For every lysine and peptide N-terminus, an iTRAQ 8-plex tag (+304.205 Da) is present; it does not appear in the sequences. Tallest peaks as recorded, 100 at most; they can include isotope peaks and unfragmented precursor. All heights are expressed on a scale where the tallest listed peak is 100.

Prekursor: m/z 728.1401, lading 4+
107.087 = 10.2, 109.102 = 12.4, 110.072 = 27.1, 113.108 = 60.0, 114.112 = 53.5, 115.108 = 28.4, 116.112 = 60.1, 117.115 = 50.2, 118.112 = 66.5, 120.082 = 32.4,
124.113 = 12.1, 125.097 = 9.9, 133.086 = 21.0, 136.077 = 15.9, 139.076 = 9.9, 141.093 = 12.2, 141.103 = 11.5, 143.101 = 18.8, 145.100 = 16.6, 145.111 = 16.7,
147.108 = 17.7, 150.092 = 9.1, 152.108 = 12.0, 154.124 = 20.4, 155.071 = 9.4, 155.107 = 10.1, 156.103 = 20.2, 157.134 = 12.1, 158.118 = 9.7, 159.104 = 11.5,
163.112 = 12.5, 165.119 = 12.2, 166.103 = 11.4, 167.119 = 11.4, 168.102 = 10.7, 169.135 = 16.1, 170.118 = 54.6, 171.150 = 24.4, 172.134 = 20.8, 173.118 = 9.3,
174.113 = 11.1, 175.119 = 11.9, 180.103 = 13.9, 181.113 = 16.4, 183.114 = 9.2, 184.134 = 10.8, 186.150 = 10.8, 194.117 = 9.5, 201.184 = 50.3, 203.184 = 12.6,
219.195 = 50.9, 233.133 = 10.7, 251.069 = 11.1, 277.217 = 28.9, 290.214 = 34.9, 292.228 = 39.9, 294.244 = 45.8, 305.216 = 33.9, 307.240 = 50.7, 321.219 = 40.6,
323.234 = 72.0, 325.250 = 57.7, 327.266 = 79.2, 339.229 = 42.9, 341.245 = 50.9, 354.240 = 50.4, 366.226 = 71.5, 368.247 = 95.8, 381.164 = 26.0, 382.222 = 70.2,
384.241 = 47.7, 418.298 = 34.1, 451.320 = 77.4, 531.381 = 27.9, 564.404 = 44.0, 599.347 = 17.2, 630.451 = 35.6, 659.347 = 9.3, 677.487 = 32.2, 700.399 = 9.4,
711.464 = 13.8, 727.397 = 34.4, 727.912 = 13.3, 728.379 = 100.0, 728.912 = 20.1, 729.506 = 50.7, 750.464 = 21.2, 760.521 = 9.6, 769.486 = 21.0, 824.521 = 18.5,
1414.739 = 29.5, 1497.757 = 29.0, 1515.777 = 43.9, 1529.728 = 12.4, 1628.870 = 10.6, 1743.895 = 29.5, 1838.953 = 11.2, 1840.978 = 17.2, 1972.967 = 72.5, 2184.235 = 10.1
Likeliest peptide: IITHPNFN[+0.9840]GN[+0.9840]TLDNDIM[+15.9949]LIK
Reliability: low, 50%
Runners-up: IITHPN[+0.9840]FN[+0.9840]GNTLDNDIM[+15.9949]LIK, low, 40%; IITHPN[+0.9840]FNGN[+0.9840]TLDNDIM[+15.9949]LIK, very low, 10%
The fragments leave the site open.
Protein: Trypsin (P00761)
Protein's organism: Sus scrofa
Precursor neutral mass: 2908.531 Da
Fragment matches for the first candidate:
- 451.320: y1+
- 564.404: y2+
- 677.487: y3+
- 824.521: y4+
- 418.298: b1+
- 531.381: b2+
- 769.486: b4+
- 1414.739: b10+
- 1515.777: b11+
- 1628.870: b12+
- 1743.895: b13+
- 1972.967: b15+
- 760.521: y4-CH4SO+
- 1497.757: b11-H2O+
- 110.072: immonium H
- 305.216: cleaved tag
- 113.108: tag reporter
- 114.112: tag reporter
- 115.108: tag reporter
- 116.112: tag reporter
- 117.115: tag reporter
- 118.112: tag reporter

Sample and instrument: The sample was taken from Homo sapiens. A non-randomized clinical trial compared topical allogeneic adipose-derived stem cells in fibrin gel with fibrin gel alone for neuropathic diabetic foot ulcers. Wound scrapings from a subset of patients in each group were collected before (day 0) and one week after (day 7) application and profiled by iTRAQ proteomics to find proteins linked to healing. Conditions of this sample: material: wound scraping; clinical group: neuropathic diabetic foot ulcer. The digestion used trypsin. Mass spectrometer: Q Exactive. Fragment m/z values are singly charged equivalents where a charge could be assigned, and as recorded otherwise.